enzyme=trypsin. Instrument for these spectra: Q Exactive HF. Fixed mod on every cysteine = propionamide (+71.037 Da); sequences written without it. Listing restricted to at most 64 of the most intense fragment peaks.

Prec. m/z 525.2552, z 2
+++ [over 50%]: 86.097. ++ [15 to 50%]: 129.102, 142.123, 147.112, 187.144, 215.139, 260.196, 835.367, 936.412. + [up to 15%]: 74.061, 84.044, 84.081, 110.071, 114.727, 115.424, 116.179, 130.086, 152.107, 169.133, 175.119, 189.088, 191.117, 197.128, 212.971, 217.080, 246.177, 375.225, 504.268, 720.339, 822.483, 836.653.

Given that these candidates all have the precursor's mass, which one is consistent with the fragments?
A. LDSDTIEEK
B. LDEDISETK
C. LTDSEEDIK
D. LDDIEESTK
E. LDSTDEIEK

Chosen: C (LTDSEEDIK). How many b and y ions match? 2 for A, 2 for B, 8 for C, 2 for D and 2 for E.

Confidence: 99%
Fragment matches: 147.112 -> y1, 260.196 -> y2, 375.225 -> y3, 504.268 -> y4, 720.339 -> y6, 835.367 -> y7, 936.412 -> y8, 215.139 -> b2, 129.102 -> y1-18, 130.086 -> y1-17, 197.128 -> b2-18, 187.144 -> a2, 189.088 -> TD-28 internal, 217.080 -> TD internal, 74.061 -> imm T, 84.044 -> imm E-18, 84.081 -> imm K-17, 86.097 -> imm L/I